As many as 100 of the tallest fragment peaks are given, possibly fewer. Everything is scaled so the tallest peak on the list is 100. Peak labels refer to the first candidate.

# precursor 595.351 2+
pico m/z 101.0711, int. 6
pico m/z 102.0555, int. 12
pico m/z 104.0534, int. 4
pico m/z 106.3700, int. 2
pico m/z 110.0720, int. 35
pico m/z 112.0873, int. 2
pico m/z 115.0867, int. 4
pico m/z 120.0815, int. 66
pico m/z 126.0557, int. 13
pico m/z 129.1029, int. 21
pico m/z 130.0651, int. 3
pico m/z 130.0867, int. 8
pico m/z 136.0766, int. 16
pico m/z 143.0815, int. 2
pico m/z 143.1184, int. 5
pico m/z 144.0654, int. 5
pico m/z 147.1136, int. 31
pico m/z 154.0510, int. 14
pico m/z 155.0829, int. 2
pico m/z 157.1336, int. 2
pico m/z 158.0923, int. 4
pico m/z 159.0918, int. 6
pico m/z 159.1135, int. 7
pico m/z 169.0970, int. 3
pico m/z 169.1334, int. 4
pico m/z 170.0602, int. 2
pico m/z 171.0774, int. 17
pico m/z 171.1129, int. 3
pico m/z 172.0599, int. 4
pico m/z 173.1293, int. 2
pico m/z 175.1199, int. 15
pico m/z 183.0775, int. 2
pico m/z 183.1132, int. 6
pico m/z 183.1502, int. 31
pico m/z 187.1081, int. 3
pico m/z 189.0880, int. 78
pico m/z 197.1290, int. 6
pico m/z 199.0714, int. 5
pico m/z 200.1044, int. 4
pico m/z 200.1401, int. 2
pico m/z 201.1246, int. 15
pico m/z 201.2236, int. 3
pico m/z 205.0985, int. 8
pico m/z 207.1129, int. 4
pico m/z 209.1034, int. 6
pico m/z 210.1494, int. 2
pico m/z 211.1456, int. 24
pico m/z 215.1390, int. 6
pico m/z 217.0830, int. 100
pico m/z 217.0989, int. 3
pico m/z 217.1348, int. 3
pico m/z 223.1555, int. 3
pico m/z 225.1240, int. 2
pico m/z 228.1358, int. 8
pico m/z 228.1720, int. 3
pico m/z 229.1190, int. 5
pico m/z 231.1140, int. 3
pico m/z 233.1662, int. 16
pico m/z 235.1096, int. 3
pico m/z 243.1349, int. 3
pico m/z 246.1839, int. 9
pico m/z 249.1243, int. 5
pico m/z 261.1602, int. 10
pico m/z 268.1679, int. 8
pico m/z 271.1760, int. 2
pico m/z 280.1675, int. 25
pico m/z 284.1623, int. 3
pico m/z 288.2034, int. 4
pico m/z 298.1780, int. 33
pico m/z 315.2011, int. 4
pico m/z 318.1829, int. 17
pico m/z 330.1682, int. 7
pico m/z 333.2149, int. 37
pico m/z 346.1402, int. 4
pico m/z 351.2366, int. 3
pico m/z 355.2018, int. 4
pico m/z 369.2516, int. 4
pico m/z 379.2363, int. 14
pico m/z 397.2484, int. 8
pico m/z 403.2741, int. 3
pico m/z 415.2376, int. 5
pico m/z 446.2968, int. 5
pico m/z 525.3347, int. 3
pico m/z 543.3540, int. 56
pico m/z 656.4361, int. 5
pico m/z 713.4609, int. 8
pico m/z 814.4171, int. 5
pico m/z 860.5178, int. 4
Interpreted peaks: 147.1136 (y1), 246.1839 (y2), 333.2149 (y3), 446.2968 (y4), 543.3540 (y5), 656.4361 (y6), 713.4609 (y7), 860.5178 (y8), 217.0830 (b2), 330.1682 (b3), 129.1029 (y1-H2O), 130.0867 (y1-NH3), 228.1720 (y2-H2O), 315.2011 (y3-H2O), 525.3347 (y5-H2O), 199.0714 (b2-H2O), 189.0880 (a2), 143.1184 (internal-GI-CO), 159.1135 (internal-SV-CO), 169.0970 (internal-SV-H2O), 171.1129 (internal-GI), 173.1293 (internal-IS-CO), 183.1132 (internal-IS-H2O), 183.1502 (internal-IP-CO), 187.1081 (internal-SV), 201.1246 (internal-IS), 205.0985 (internal-FG), 211.1456 (internal-IP), 215.1390 (internal-EL-CO), 225.1240 (internal-EL-H2O), 233.1662 (internal-LF-CO), 243.1349 (internal-EL), 261.1602 (internal-LF), 268.1679 (internal-GIP), 280.1675 (internal-PIS-H2O), 298.1780 (internal-PIS), 318.1829 (internal-LFG), 397.2484 (internal-PISV), 415.2376 (internal-FGIP), 102.0555 (E immonium), 120.0815 (F immonium)
Proposed sequence: SELFGIPISVK, probability 0.99
Mods: none
Molecular formula: C56H92N12O16
Calculated mass: 1188.6754 Da
Matched intensity: 72%
Backbone bonds with an ion: 9 of 10

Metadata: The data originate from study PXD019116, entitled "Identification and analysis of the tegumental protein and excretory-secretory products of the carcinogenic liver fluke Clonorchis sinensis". Species in the dataset: Rattus norvegicus and Clonorchis sinensis. Experimental condition: time: adult stage. Digestion protease: trypsin. Mass spectrometer: LTQ Orbitrap Elite.